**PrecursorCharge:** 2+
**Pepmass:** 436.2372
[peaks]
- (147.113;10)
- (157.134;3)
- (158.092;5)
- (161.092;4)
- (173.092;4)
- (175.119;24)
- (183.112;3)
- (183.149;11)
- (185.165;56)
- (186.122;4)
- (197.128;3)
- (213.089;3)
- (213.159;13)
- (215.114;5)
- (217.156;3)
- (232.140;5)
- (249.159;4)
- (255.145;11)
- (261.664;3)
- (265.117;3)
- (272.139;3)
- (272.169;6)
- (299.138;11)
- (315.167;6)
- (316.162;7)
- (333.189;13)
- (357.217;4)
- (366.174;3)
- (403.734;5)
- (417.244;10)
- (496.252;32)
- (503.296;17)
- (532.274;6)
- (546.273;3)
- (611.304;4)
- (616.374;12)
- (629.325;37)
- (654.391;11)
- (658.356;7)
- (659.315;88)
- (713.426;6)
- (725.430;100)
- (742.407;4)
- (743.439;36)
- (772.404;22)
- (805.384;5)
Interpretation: VLYYTGR, 99%
PTMs: none | Molecular formula: C41H62N10O11 | Monoisotopic mass: 870.4600 Da | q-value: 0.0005 | Species: Homo sapiens | Precursor neutral mass: 870.460 Da | Residues whose order the peaks leave open: none
Annotation: 175.119 is y1 | 232.140 is y2 | 333.189 is y3 | 496.252 is y4 | 659.315 is y5 | 772.404 is y6 | 213.159 is b2 | 158.092 is y1-NH3 | 215.114 is y2-NH3 | 316.162 is y3-NH3 | 185.165 is a2 | 265.117 is internal YT

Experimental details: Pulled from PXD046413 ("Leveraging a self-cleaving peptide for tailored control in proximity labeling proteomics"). This sample is of Homo sapiens origin. Conditions of this sample: material: cells; extract: streptavidin pull-down of biotinylated proteins. Proteins were proteolysed with trypsin. Mass spectrometer: Q Exactive HF. Processing: isotope clusters collapsed and converted to charge 1; other peaks left as measured.